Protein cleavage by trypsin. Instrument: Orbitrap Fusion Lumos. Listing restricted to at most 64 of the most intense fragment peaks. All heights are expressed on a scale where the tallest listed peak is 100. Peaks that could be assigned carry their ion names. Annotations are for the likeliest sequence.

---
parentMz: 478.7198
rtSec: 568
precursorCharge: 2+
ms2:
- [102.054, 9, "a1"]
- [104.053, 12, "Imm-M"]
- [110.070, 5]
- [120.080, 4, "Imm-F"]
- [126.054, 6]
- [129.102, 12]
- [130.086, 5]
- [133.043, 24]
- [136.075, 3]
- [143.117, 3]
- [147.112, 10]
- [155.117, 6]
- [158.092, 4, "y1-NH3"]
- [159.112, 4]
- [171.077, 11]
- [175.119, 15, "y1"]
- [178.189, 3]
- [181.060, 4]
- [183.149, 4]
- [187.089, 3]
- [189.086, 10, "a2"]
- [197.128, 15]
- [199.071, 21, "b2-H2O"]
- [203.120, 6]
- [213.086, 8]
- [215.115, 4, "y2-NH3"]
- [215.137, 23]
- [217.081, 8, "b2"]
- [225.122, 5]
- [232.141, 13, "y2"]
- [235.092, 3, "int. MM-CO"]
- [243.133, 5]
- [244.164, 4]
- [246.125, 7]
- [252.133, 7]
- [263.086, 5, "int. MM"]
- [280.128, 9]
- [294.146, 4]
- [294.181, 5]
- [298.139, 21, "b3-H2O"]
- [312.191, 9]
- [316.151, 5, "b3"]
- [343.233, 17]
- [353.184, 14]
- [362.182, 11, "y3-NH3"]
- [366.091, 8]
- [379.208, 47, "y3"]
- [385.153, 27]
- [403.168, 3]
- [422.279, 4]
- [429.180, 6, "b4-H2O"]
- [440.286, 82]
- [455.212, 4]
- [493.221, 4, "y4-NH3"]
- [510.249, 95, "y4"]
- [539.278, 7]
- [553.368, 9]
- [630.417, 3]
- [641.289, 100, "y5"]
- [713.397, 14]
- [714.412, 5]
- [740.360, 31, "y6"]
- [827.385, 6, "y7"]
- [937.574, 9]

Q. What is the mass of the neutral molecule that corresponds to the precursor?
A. A neutral mass of 955.425 Da follows from (m/z − 1.00728) × 2.

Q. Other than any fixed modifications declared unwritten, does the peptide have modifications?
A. No modification to report.

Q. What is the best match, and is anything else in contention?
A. {"ESVMMFGR": "99%"}
Further peaks fit a co-eluting peptide: ELC[Carbamidomethyl]LPPVK, 2+, precursor 478.27. Ions: y1 at 147.112, b2 at 243.133, y3 at 343.233, y4 at 440.286, y5 at 553.368, y6 at 713.397